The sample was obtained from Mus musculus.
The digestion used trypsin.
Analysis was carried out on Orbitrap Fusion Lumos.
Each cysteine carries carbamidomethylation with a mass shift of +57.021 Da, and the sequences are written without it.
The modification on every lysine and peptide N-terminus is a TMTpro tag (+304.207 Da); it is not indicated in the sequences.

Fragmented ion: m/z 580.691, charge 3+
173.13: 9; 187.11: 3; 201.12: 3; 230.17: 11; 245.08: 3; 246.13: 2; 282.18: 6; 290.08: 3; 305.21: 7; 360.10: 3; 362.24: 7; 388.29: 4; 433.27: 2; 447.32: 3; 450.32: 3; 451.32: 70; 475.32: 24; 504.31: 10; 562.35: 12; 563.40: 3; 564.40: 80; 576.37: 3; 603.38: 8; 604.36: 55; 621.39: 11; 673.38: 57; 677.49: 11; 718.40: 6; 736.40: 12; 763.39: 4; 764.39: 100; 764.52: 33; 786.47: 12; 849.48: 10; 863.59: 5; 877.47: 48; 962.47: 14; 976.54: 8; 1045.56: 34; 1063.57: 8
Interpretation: GLECLVSILK
Assignment confidence: firm, 99%
Other candidates: none in contention
PTMs: only the fixed ones; Elemental formula: C66[13C]14H140N14[15N]4O21S; Calculated mass: 1739.0512 Da; Matched intensity: 76%; Bonds covered: 9 of 9; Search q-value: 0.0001; Observed mass: 1739.051 Da
Interpreted peaks: internal SI-CO = 173.13, internal VS = 187.11, internal SI = 201.12, internal EC = 290.08, cleaved tag = 305.21, b1 = 362.24, a2 = 447.32, y1 = 451.32, b2 = 475.32, y2 = 564.40, a3 = 576.37, b3 = 604.36, y3 = 677.49, a4 = 736.40, b4 = 764.39, y4 = 764.52, a5 = 849.48, y5 = 863.59, b5 = 877.47, b6 = 976.54, b7-H2O = 1045.56, b7 = 1063.57